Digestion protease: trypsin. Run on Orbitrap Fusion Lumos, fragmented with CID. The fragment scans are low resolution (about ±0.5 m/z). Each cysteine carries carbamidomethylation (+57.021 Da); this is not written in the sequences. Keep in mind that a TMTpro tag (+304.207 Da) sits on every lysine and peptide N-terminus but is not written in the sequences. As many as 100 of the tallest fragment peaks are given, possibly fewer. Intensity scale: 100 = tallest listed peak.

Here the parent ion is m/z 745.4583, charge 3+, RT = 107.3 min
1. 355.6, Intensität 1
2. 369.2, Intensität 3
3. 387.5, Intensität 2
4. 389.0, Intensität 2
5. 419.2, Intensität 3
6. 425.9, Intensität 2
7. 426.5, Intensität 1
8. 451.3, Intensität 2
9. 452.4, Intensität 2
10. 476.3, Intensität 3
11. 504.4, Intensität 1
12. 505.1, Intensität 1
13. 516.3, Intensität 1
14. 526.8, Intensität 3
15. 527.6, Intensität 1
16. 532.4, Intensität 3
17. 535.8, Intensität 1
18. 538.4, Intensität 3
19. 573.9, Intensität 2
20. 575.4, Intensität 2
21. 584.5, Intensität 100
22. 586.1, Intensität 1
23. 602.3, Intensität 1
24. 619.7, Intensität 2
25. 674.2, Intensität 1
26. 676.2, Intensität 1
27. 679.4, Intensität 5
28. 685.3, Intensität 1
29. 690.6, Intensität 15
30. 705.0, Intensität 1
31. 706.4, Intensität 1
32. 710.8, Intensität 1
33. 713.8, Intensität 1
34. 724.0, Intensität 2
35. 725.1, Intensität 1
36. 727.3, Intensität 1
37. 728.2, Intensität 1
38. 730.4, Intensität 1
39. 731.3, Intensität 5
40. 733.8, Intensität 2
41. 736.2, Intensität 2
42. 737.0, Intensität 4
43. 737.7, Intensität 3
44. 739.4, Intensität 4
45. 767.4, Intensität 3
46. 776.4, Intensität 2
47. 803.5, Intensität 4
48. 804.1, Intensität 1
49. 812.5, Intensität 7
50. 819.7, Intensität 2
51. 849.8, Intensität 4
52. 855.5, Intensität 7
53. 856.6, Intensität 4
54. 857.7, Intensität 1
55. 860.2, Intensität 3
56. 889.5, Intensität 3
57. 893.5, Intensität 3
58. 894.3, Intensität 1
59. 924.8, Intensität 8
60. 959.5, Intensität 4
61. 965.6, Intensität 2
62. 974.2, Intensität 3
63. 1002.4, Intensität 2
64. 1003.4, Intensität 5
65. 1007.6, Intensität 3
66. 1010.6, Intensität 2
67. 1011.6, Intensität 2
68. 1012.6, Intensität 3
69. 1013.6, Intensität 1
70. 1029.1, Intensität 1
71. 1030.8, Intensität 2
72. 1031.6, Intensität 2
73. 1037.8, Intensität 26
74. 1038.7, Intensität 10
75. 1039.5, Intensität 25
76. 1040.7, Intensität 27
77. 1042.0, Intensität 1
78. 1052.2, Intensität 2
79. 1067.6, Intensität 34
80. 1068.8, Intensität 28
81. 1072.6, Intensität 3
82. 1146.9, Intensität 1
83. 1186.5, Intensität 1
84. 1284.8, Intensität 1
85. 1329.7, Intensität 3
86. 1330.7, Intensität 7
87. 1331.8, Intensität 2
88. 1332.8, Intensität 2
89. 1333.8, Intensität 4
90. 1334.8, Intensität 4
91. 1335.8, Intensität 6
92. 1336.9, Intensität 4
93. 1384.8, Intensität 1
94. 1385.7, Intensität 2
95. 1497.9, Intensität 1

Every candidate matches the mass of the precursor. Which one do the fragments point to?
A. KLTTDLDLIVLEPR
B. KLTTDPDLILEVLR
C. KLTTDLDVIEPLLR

(B)
Count of matched b and y ions: 10 for A, 18 for B and 12 for C.

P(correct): 0.99
Peak labels:
b2^2 425.9
b3^2 476.3
b4^2 526.8
b5^2 584.5
b7^2 690.6
b9^2 803.5
y7 855.5
y7 isotope 856.6
b10^2 860.2
b11^2 924.8
b12^2 974.2
y9 1067.6
y9 isotope 1068.8